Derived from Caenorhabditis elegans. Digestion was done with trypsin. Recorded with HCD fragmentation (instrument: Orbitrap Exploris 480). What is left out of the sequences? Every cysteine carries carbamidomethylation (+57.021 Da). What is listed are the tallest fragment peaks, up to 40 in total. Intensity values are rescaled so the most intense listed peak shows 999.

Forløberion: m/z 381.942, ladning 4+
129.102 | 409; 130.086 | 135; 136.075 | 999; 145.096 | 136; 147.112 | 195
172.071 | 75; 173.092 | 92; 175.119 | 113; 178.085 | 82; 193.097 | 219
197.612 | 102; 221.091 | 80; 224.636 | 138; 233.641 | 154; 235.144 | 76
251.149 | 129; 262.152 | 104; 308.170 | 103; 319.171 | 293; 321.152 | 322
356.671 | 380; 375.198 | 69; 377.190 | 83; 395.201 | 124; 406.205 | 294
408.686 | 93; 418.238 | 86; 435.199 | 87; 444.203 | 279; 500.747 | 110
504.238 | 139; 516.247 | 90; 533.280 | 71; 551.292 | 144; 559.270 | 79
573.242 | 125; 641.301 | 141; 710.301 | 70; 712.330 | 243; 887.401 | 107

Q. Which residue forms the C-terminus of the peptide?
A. Lysine, K.

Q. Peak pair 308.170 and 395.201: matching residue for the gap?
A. The residue matching the gap of 87.031 is serine (S), residue mass 87.032.

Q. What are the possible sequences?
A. LHGSVGYVAHENGGK
Estimated confidence: very strong, 99%

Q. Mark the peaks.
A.
ion	m/z
y1-H2O	129.102
y1-NH3	130.086
imm. Y	136.075
y1	147.112
int. NG	172.071
int. GY-CO	193.097
int. GY	221.091
b2	251.149
b3	308.170
y6^2+	321.152
y7^2+	356.671
y4	375.198
b4-H2O	377.190
b4	395.201
y8^2+	406.205
y5	504.238
y10^2+	516.247
b6-H2O	533.280
b6	551.292
y6	641.301
y7	712.330

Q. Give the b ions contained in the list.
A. b2, b3, b4 and b6.

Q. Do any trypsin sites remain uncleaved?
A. It has none.

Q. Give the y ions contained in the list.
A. y1, y4, y5, y6, y7, y8 and y10.

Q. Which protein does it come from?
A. Lupus La protein (ssb-1, O01806), residues 253 to 267.